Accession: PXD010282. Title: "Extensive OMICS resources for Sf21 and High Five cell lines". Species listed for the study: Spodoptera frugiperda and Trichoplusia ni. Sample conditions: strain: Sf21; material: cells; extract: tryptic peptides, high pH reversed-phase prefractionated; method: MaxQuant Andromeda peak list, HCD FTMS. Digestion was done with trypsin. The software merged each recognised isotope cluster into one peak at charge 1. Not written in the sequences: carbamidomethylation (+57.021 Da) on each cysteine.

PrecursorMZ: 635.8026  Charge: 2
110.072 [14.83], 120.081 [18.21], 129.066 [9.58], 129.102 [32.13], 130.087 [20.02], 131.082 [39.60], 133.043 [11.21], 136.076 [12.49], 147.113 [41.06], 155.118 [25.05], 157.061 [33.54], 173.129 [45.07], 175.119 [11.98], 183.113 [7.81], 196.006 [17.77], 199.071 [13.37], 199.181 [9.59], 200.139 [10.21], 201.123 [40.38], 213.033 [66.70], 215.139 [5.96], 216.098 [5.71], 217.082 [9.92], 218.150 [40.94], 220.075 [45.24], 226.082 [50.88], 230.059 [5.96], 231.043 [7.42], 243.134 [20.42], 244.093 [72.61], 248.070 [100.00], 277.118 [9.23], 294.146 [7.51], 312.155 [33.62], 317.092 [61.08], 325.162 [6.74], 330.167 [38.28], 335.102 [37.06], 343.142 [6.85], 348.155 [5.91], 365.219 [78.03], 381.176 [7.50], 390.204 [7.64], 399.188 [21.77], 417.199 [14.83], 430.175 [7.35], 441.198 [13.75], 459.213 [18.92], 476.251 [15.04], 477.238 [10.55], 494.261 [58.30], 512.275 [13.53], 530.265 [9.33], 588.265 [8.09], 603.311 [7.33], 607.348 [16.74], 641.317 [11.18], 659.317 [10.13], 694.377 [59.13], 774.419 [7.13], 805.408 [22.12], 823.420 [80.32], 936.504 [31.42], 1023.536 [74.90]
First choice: SCSIESIEFAK
Confidence in the match: confident
Alternative assignments: none
PTMs: only the fixed ones
Elemental formula: C54H87N13O20S
Calculated monoisotopic mass: 1269.5911 Da
Matched intensity: 66%
Bonds covered: 9 of 10
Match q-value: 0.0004
Measured neutral mass: 1269.591 Da
Order taken from the database: S1-C2
Fragment ions: 120.081 imm. F; 129.102 y1-H2O; 130.087 y1-NH3; 133.043 imm. C(cam); 147.113 y1; 199.071 int(ES-H2O); 200.139 y2-H2O; 201.123 y2-NH3; 215.139 int(IE-CO); 217.082 int(ES); 218.150 y2; 220.075 a2; 230.059 b2-H2O; 243.134 int(IE); 248.070 b2; 277.118 int(EF); 312.155 int(SIE-H2O); 317.092 b3-H2O; 330.167 int(SIE); 335.102 b3; 348.155 int(EFA); 365.219 y3; 390.204 int(IEF); 417.199 int(SIES); 430.175 b4-H2O; 476.251 y4-H2O; 477.238 y4-NH3; 494.261 y4; 512.275 y9(2+); 607.348 y5; 694.377 y6; 805.408 y7-H2O; 823.420 y7; 936.504 y8; 1023.536 y9